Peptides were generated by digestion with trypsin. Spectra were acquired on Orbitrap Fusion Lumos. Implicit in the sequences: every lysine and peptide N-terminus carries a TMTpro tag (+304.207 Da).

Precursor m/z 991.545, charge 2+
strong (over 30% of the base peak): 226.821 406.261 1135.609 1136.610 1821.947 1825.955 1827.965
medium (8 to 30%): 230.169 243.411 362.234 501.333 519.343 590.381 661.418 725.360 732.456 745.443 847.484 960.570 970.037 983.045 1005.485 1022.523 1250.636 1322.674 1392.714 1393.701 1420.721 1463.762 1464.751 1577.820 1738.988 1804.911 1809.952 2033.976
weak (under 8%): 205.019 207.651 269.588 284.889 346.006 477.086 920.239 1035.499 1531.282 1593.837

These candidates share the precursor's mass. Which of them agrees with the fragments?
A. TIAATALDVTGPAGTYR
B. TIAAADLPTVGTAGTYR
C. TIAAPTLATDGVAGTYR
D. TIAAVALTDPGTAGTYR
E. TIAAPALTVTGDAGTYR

The answer is B.

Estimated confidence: confident
Ions assigned:
- 1135.609: y11
- 406.261: b1
- 847.484: b6
- 590.381: b3
- 960.570: b7
- 519.343: b2
- 1022.523: y10
- 661.418: b4
- 983.045: precursor-NH3 2+
- 732.456: b5
- 725.360: y7
- 1463.762: y15
- 1392.714: y14
- 1005.485: y10-NH3
- 501.333: b2-H2O
- 1250.636: y12